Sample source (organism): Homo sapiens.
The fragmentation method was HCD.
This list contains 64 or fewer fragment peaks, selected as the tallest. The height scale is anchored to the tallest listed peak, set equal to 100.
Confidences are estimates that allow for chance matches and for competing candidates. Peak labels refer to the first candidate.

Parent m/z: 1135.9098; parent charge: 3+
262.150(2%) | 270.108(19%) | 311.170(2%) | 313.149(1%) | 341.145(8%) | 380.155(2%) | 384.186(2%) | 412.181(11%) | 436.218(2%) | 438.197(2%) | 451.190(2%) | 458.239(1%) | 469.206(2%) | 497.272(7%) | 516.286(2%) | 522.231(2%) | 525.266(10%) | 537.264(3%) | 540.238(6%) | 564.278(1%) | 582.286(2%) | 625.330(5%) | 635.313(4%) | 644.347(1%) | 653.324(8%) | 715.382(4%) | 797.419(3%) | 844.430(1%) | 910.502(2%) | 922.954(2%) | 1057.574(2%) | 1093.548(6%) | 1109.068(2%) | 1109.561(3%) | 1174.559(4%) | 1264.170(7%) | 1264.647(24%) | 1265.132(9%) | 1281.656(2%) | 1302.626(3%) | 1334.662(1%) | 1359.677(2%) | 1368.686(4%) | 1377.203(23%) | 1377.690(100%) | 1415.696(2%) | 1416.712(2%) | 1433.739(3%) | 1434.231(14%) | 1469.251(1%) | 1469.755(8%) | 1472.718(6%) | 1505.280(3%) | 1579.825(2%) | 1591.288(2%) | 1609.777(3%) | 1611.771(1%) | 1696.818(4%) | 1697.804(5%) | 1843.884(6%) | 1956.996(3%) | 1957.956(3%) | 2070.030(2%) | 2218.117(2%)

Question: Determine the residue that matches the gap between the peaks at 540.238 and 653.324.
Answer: The distance between the peaks is 113.086, which fits the residue mass of leucine or isoleucine (L/I), 113.084.

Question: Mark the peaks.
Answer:
- 516.286: y(5)
- 644.347: y(6) +Q
- 715.382: y(7) +A
- 844.430: y(8) +E
- 1174.559: y(11) +GC[Carbamidomethyl]L
- 1302.626: y(12) +Q
- 1415.696: y(13) +L
- 1472.718: y(14) +G
- 1609.777: y(15) +H
- 1696.818: y(16) +S
- 1843.884: y(17) +F
- 1956.996: y(18) +I
- 2070.030: y(19) +L
- 1109.068: y(20)++ +F
- 1264.170: y(23)++ +PNV
- 1377.203: y(25)++ +PE
- 1433.739: y(26)++ +L
- 1469.251: y(27)++ +A
- 469.206: b(6)
- 540.238: b(7) +A
- 653.324: b(8) +L
- 1281.656: b(25)++
- 1368.686: y(25)-NH3++
- 380.155: b(5)-H2O
- 451.190: b(6)-H2O
- 522.231: b(7)-H2O
- 635.313: b(8)-H2O
- 625.330: a(8)
- 270.108: int PGD
- 311.170: int PNV
- 341.145: int EPN
- 412.181: int PGDAA
- 438.197: int PEPN
- 458.239: int PNVF
- 525.266: int PGDAAL
- 537.264: int PEPNV
- 1109.561: y(20)++ isotope
- 1416.712: y(13) isotope

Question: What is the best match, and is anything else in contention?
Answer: GAPGDAALPEPNVFLIFSHGLQGC[Carbamidomethyl]LEAQGGQVR (prob. 0.99)

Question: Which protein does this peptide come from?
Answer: C-type mannose receptor 2 (MRC2, Q9UBG0), residues 31 to 63.

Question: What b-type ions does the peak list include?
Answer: b6, b7, b8 and b25.